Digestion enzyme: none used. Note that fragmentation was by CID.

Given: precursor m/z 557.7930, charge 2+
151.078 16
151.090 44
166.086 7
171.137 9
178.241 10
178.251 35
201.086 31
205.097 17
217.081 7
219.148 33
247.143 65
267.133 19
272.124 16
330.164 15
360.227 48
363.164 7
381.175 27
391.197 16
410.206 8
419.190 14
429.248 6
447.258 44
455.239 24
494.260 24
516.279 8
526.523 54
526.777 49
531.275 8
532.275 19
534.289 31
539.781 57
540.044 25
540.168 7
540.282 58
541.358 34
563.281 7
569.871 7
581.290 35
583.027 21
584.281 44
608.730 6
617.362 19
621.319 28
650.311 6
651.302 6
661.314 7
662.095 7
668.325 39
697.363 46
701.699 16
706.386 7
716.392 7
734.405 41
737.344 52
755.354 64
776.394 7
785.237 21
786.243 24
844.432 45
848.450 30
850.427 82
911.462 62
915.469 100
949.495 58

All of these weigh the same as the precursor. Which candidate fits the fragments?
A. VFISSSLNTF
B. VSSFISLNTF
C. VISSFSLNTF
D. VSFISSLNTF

Option A: VFISSSLNTF. Series b and y, matched ions: 15 for A, 10 for B, 10 for C and 12 for D.

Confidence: 0.99
Peak identities: 166.09 is y1, 267.13 is y2, 381.18 is y3, 494.26 is y4, 581.29 is y5, 668.33 is y6, 755.35 is y7, 247.14 is b2, 360.23 is b3, 447.26 is b4, 534.29 is b5, 621.32 is b6, 734.41 is b7, 848.45 is b8, 949.50 is b9, 363.16 is y3-H2O, 563.28 is y5-H2O, 650.31 is y6-H2O, 651.30 is y6-NH3, 737.34 is y7-H2O, 850.43 is y8-H2O, 429.25 is b4-H2O, 516.28 is b5-H2O, 716.39 is b7-H2O, 219.15 is a2
Further peaks fit a co-eluting peptide: AEAFLEHLW (2+, m/z 558.28): 201.09 is b2, 205.10 is y1, 272.12 is b3, 419.19 is b4, 455.24 is y3, 532.28 is b5, 584.28 is y4, 661.31 is b6, 697.36 is y5, 844.43 is y6, 911.46 is b8, 915.47 is y7